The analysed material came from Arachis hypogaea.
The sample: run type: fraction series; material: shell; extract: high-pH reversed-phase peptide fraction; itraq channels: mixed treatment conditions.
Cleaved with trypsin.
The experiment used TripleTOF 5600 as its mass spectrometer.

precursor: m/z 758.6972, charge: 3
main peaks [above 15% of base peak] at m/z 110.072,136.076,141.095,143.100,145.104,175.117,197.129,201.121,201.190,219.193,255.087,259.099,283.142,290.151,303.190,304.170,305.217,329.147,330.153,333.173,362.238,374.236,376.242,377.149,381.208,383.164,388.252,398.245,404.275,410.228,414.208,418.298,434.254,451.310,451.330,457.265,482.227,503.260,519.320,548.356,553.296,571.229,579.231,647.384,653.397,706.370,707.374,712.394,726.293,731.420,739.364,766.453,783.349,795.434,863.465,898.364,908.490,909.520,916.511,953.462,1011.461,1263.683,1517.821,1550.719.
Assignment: (itraq8)-TM(ox)LELLNQLDGFSSDDR (secure)
Precursor mass error: -20.0 ppm; Matched intensity: 29%; Observed mass: 2273.070 Da; Stretches of unproven order: T1-M2, L3-E4, L6-Q8, S13-D15
Matched peaks: 175.117 -> y1+; 731.420 -> b4-CH4SO+; 579.231 -> y5+; 290.151 -> y2+; 898.364 -> y8+; 783.349 -> y7+; 1011.461 -> y9+; 795.434 -> b4+; 1263.683 -> b8+; 553.296 -> b2+; 305.217 -> whole tag; 726.293 -> y6+; 908.490 -> b5+; 383.164 -> y7-H2O++; 503.260 -> M(ox)LEL internal